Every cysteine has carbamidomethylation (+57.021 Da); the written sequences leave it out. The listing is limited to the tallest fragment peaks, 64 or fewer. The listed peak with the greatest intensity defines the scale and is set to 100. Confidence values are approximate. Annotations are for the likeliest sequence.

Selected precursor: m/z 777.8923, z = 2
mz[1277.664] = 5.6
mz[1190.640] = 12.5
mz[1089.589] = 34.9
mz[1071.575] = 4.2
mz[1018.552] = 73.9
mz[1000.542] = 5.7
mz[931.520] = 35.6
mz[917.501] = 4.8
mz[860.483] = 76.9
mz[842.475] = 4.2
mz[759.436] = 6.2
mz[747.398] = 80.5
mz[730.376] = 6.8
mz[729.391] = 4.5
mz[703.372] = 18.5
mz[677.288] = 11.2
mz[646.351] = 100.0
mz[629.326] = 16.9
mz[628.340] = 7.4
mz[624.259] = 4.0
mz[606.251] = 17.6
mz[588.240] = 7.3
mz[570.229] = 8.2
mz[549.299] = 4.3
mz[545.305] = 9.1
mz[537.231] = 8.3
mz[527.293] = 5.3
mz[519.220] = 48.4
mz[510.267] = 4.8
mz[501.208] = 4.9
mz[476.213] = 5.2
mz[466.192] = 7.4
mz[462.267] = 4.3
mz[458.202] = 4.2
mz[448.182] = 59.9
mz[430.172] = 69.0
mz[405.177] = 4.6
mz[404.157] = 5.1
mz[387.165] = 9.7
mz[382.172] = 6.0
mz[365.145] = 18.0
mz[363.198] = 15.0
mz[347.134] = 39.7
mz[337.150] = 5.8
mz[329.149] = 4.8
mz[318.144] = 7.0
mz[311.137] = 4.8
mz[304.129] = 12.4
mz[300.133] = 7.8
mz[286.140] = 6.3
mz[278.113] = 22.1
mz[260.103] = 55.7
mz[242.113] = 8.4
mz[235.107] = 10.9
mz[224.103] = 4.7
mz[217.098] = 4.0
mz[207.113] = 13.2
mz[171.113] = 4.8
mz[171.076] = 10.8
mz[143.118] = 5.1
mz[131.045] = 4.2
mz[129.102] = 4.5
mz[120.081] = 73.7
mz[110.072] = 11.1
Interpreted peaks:
- F immonium, 120.08
- b1, 131.05
- int(FS-CO), 207.11
- int(FS-H2O), 217.10
- int(FS), 235.11
- b2-H2O, 260.10
- b2, 278.11
- int(TPS), 286.14
- a3, 337.15
- b3-H2O, 347.13
- y3, 363.20
- b3, 365.15
- b4-H2O, 448.18
- y4, 462.27
- b4, 466.19
- b5-H2O, 519.22
- int(PSVSR), 527.29
- b5, 537.23
- y5, 549.30
- b6-H2O, 606.25
- b6, 624.26
- y6-H2O, 628.34
- y6-NH3, 629.33
- y6, 646.35
- b7-H2O, 677.29
- y7-H2O, 729.39
- y7-NH3, 730.38
- y7, 747.40
- y8-H2O, 842.48
- y8, 860.48
- y9, 931.52
- y10-H2O, 1000.54
- y10, 1018.55
- y11-H2O, 1071.58
- y11, 1089.59
- y12, 1190.64
- y13, 1277.66
Putative peptide: [+43.0058]-SFSTASAITPSVSRT (confident, 99%)
Modified residues: carbamylation on the N-terminus
Chemical formula: C65H107N19O25
Calculated monoisotopic mass: 1553.7686 Da
Intensity explained: 78%
Bonds covered: 12 of 14

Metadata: The sample material stems from Homo sapiens. Recorded for this sample: material: lung tissue; clinical group: lung squamous cell carcinoma tumor; method: label-free LC-MS/MS, Q Exactive, basic reversed-phase fractionation; fraction: bRPLC fraction 06. Ion dissociation was performed by HCD.